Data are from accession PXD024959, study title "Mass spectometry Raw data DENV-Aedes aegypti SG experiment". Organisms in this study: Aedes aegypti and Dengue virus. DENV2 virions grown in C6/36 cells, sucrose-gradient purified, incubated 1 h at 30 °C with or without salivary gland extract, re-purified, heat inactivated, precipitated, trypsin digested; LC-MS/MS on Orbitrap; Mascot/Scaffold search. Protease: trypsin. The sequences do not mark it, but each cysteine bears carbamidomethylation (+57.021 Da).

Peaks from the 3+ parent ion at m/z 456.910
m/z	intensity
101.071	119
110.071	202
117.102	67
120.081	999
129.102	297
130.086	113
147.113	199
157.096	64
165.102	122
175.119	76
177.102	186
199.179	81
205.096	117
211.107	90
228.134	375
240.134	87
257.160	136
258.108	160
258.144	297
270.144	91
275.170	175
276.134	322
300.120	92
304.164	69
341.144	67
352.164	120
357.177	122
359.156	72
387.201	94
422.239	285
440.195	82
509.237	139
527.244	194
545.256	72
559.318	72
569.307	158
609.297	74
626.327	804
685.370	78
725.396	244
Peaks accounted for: 147.113 y1 +K | 275.170 y2 +Q | 422.239 y3 +F | 569.307 y4 +F | 626.327 y5 +G | 725.396 y6 +V | 228.134 b2 +VQ | 357.177 b3 +E | 545.256 b5 +TS | 129.102 y1-18 | 130.086 y1-17 | 257.160 y2-18 | 258.144 y2-17 | 609.297 y5-17 | 211.107 b2-17 | 527.244 b5-18 | 157.096 internal VG | 177.102 internal GF-28 | 205.096 internal GF | 258.108 internal QE | 276.134 internal FQ | 304.164 internal VGF | 341.144 internal QET-18 | 352.164 internal GFF | 359.156 internal QET | 101.071 Imm-Q | 120.081 Imm-F
Interpretation: VQETSVVGFFQK (confident, 99%)
Calculated mass: 1367.7085 Da
Bonds covered: 9 of 11
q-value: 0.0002
Observed mass: 1367.708 Da